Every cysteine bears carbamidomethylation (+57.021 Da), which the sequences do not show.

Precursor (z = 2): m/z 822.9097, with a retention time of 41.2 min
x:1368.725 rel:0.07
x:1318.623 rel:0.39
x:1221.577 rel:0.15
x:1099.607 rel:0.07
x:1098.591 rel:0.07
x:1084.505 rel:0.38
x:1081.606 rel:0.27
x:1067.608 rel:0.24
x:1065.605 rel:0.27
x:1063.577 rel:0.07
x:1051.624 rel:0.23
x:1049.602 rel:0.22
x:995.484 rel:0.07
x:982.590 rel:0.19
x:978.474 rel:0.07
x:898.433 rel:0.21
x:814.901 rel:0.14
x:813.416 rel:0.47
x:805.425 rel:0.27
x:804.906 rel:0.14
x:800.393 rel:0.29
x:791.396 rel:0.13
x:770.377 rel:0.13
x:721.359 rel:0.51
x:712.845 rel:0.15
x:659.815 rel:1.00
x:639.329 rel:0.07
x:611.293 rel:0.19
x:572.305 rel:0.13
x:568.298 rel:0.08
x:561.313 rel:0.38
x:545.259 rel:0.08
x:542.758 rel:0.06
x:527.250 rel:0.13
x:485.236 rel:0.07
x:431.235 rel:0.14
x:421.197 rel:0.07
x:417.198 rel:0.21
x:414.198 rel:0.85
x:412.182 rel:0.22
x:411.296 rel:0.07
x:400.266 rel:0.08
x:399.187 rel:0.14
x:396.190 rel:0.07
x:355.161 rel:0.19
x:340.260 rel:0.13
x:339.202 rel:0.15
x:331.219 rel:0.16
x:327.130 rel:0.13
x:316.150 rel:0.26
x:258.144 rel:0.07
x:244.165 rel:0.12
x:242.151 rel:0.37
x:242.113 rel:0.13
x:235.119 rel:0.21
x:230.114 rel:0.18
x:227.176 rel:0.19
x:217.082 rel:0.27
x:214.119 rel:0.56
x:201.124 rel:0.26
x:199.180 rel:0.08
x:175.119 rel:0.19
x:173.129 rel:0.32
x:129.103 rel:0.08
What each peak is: 659.82 [y11++], 214.12 [b2+], 1318.62 [y11+], 1084.51 [y9+], 561.31 [b5+], 898.43 [y8+], 611.29 [y10++], 175.12 [y1+], 1221.58 [y10+], 431.24 [y4+], 770.38 [y7+], 568.30 [y5+], 421.20 [internal PHW], 639.33 [y6+], 542.76 [y9++]
Possible identities:
1) VNIPHWQMAHAQGR, probable
Elemental formula: C72H109N25O18S; Monoisotopic mass: 1643.8103 Da; Mass error: -3.3 ppm; Share of listed intensity explained: 30%; Cleavages seen: 10 of 13; Protein: Apoptosis-inducing factor 3 (AIFM3, Q96NN9); Order not fixed by the main ion series: V1-N2, A11-G13

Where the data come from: Sample organism: Homo sapiens. Proteolysis: trypsin. Fragmentation technique: HCD.